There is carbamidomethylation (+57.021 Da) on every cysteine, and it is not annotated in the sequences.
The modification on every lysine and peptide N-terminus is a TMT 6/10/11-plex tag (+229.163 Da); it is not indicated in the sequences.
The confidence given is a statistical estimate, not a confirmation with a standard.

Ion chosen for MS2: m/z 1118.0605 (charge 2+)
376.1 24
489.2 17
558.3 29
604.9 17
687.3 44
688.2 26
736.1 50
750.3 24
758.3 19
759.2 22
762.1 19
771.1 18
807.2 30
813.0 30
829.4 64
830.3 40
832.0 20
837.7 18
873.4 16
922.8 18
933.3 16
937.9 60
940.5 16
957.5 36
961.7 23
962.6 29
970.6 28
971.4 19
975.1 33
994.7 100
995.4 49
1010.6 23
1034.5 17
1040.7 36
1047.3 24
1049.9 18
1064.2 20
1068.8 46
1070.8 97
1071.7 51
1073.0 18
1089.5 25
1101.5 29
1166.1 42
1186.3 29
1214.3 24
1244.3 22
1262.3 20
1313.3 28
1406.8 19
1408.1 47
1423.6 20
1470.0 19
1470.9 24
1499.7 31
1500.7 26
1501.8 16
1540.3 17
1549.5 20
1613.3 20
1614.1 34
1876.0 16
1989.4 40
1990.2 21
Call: NDVEAAQIDQWLDFIQT
Posterior probability: 99%
Modifications: only the fixed ones
Molecular formula: C97[13C]4H152N23[15N]O33
Theoretical neutral mass: 2234.1058 Da
Explained intensity: 18%
Bond coverage: 6 of 16
Protein: DNA helicase (PAPYR_5678, A0ABQ8ULA4)
Residues: 989-1005
Species: Paratrimastix pyriformis
Observed mass: 2234.106 Da
Peptide ends: one end was not made by the enzyme
Residues the ladder does not order: N1-V3, I8-W11, L12-T17
Matched peaks:
558.3: b(3)
687.3: b(4)
688.2: b(4)+i
758.3: b(5)
829.4: b(6)
830.3: b(6)+i
940.5: b(7)-17
957.5: b(7)
1406.8: y(11)
1499.7: b(11)
1500.7: b(11)+i

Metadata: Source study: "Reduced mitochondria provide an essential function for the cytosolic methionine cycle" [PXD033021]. Material from Paratrimastix pyriformis was analysed. Conditions of this sample: material: cells; tmt channels: differential centrifugation subcellular fractions (LOPIT). Enzyme used for proteolysis: trypsin. Acquisition details: instrument Orbitrap Fusion, fragmentation CID. Fragment tolerance: 0.5 m/z.